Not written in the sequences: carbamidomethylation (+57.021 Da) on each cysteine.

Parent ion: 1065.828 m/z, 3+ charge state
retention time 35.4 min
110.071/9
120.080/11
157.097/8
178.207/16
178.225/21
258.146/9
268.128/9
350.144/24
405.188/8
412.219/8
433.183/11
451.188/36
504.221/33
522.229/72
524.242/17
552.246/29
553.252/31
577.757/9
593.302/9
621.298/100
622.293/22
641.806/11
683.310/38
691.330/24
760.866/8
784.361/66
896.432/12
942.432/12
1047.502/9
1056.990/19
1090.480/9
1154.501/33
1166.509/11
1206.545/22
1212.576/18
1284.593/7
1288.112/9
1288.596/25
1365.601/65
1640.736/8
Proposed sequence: [-17.0265]-QTHTAVYPSLNSSSVFQPNPDNHSVNDEK
Probability: 0.90
Monoisotopic mass: 3194.4541 Da
Share of listed intensity explained: 74%
Backbone bonds with an ion: 11 of 28
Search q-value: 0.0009
Ions assigned:
110.071/9 "imm(H)"
120.080/11 "imm(F)"
157.097/8 "?"
178.207/16 "?"
178.225/21 "?"
258.146/9 "y2-H2O"
268.128/9 "?"
350.144/24 "b3"
405.188/8 "?"
412.219/8 "int(PSLN)"
433.183/11 "b4-H2O"
451.188/36 "b4"
504.221/33 "b5-H2O"
522.229/72 "b5"
524.242/17 "?"
552.246/29 "?"
553.252/31 "?"
577.757/9 "y10++"
593.302/9 "a6"
621.298/100 "b6"
622.293/22 "b6 M+1"
641.806/11 "b12++"
683.310/38 "y12++"
691.330/24 "y6"
760.866/8 "?"
784.361/66 "b7"
896.432/12 "?"
942.432/12 "y8"
1047.502/9 "?"
1056.990/19 "?"
1090.480/9 "?"
1154.501/33 "y10"
1166.509/11 "?"
1206.545/22 "y22++"
1212.576/18 "?"
1284.593/7 "?"
1288.112/9 "y23++"
1288.596/25 "y23++ M+1"
1365.601/65 "y12"
1640.736/8 "y14"

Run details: Conditions of this sample: run type: standard; material: synthetic tryptic peptide pool. Tandem mass spectra were obtained on Orbitrap Fusion ETD by means of HCD fragmentation. Origin: chemical peptide synthesis.